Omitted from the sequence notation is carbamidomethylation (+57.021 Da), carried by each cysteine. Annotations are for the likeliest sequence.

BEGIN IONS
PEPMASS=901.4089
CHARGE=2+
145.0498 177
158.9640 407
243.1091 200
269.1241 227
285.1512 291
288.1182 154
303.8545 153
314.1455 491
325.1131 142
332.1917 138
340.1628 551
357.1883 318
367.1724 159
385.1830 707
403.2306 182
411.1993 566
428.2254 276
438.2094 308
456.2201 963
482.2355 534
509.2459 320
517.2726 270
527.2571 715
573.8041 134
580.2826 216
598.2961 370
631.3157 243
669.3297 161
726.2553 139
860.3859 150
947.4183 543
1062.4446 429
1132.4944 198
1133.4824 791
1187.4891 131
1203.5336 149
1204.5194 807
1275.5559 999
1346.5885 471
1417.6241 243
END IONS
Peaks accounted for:
332.1917 → y(3)
403.2306 → y(4)
517.2726 → y(5)
631.3157 → y(6)
860.3859 → y(8)
947.4183 → y(9)
1062.4446 → y(10)
1133.4824 → y(11)
1204.5194 → y(12)
1275.5559 → y(13)
1346.5885 → y(14)
1417.6241 → y(15)
314.1455 → b(5)
385.1830 → b(6)
456.2201 → b(7)
527.2571 → b(8)
598.2961 → b(9)
669.3297 → b(10)
1187.4891 → y(12)-NH3
367.1724 → b(6)-H2O
438.2094 → b(7)-H2O
509.2459 → b(8)-H2O
580.2826 → b(9)-H2O
357.1883 → a(6)
428.2254 → a(7)
243.1091 → internal AGGG
Top candidate: AAGGGAAAAAADSNN[Deamidated]NNANAK
Reliability: 0.60
Other possibilities: AAGGGAAAAAADSN[Deamidated]NNNANAK (0.30); AAGGGAAAAAADSNNN[Deamidated]NANAK (0.05)
Source protein: Copper-containing nitrite reductase (aniA, A0A060HSA2) | Protein positions: 43-63 | Organism: Nitrososphaera viennensis

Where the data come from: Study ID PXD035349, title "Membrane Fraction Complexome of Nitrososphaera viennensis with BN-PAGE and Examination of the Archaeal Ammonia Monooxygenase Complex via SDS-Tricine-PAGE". The sample was prepared from Nitrososphaera viennensis EN76. The sample: strain: EN76; material: membrane fraction; medium: freshwater medium with ammonium chloride and pyruvate; setting: continuous bioreactor culture; extract: n-dodecyl-beta-D-maltoside solubilised membrane proteins, gel bands. For digestion, trypsin was used. Acquisition instrument: Q Exactive HF. Where isotope peaks gave a fragment's charge, it was converted to its singly charged m/z.